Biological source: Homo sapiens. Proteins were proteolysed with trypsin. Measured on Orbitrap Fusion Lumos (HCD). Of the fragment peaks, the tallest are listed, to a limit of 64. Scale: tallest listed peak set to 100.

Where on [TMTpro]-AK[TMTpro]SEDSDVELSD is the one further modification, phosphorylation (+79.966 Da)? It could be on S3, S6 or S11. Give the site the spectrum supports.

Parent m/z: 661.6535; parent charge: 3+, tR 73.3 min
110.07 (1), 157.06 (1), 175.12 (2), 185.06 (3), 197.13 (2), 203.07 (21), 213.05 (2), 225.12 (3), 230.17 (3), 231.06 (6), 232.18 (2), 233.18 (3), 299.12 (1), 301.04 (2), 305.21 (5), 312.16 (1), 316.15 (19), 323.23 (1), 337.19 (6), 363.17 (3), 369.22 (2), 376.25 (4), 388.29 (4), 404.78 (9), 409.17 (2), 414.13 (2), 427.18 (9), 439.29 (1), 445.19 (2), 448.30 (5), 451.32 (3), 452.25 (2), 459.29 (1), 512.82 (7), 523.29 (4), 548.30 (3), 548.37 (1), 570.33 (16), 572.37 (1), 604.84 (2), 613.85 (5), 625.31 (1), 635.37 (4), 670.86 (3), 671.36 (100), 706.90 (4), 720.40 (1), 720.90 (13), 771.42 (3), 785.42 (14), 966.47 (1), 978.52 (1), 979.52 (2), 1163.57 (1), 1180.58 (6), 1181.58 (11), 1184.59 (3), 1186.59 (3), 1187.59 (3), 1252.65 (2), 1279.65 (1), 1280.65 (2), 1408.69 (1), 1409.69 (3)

Judged by b7^2 at 671.36, b8^2 at 720.90 and b9^2 at 785.42, the fit is to S11 and not to S6. b5^2 at 570.33, b7^2 at 671.36 and b9^2 at 785.42 can be matched with the modification on S11, but not with it on S3. The position is S11, as in [TMTpro]-AK[TMTpro]SEDSDVELS[Phospho]D.

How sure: 0.99
Peak identities: b7^2 at 671.36, y2-H3PO4 at 203.07, y3-H3PO4 at 316.15, b5^2 at 570.33, b9^2 at 785.42, b8^2 at 720.90, b2^2 at 404.78, b4^2 at 512.82, whole tag at 305.21, b3^2 at 448.30, b6^2 at 613.85, b1 at 376.25, y2 at 301.04, b6-H2O^2 at 604.84, y4-H3PO4 at 445.19, y3 at 414.13, b3-H2O^2 at 439.29